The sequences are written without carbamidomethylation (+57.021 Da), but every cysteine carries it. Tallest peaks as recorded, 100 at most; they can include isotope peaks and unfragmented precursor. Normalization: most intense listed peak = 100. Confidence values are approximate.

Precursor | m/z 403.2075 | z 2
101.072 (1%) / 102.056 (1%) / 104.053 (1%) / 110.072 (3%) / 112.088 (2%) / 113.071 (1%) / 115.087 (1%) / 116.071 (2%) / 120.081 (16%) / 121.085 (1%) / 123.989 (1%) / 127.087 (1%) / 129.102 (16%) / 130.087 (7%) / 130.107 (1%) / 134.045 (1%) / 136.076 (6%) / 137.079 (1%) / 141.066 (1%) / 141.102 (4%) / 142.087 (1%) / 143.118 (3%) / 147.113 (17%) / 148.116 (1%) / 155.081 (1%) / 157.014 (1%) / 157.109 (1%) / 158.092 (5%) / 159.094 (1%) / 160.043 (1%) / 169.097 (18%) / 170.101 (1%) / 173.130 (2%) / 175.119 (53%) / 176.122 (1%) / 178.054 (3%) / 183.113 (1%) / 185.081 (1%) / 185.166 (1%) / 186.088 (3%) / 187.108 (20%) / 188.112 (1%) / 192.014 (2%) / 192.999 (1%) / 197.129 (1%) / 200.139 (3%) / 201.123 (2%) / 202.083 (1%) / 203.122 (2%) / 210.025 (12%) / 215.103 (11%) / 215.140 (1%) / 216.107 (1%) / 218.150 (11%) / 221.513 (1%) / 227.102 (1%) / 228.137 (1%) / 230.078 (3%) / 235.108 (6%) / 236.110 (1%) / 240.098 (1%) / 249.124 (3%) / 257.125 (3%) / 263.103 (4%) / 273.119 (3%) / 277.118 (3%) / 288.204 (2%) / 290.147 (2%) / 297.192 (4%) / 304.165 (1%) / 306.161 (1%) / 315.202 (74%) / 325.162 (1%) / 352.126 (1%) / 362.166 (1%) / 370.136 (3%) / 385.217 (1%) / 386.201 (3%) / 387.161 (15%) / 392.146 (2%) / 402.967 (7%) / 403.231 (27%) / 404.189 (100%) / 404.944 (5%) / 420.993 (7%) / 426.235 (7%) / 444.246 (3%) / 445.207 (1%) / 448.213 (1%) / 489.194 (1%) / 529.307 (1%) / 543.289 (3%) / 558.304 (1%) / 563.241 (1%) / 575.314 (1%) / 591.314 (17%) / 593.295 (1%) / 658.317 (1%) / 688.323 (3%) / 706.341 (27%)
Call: VDFEPAK, probability 0.99
Modifications: none | Molecular formula: C37H56N8O12 | Calculated mass: 804.4018 Da | Share of listed intensity explained: 47% | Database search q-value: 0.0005 | Neutral mass: 804.400 Da
Peak identities: 147.113: y_1, 218.150: y_2, 315.202: y_3, 444.246: y_4, 591.314: y_5, 706.341: y_6, 215.103: b_2, 129.102: y_1-H2O, 130.087: y_1-NH3, 200.139: y_2-H2O, 201.123: y_2-NH3, 297.192: y_3-H2O, 426.235: y_4-H2O, 187.108: a_2, 141.102: int. PA-CO, 169.097: int. PA, 227.102: int. EP, 235.108: int. DF-CO, 249.124: int. FE-CO, 263.103: int. DF, 277.118: int. FE, 392.146: int. DFE, 445.207: int. FEPA, 102.056: immonium E, 120.081: immonium F, 121.085: immonium F isotope, 130.107: y_1-H2O isotope, 148.116: y_1 isotope, 170.101: int. PA isotope, 188.112: a_2 isotope, 216.107: b_2 isotope, 236.110: int. DF-CO isotope

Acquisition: Proteins were cut into peptides with trypsin. The instrument used was Orbitrap Fusion. Charge deconvolution was applied to those fragments whose charge was readable.